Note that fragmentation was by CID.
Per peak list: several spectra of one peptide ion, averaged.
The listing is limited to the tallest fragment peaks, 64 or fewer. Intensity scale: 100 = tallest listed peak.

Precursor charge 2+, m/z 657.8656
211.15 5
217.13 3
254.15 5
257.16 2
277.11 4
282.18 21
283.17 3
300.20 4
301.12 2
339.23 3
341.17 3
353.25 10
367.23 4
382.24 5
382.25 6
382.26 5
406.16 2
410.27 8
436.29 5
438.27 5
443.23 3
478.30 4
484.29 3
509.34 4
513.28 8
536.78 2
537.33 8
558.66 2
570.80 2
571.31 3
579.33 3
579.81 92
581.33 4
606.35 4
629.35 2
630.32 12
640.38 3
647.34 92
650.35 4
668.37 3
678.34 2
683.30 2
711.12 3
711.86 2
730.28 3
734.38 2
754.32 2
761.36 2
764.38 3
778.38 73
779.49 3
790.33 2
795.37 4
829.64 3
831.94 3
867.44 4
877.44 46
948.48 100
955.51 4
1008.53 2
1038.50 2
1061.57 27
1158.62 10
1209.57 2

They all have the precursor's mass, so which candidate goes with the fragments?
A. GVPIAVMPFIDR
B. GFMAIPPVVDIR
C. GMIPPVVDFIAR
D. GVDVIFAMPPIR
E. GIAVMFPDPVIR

A, which is GVPIAVMPFIDR.

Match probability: 99%
Fragment annotation:
211.15	internal PI
254.15	b3
282.18	internal PIA
339.23	a4
367.23	b4
410.27	a5
438.27	b5
509.34	a6
537.33	b6
570.80	y10-18^2+
571.31	y10-17^2+
579.81	y10^2+
629.35	y11^2+
630.32	y5-17
640.38	a7
647.34	y5
650.35	b7-18
668.37	b7
761.36	y6-17
778.38	y6
877.44	y7
948.48	y8
1061.57	y9
1158.62	y10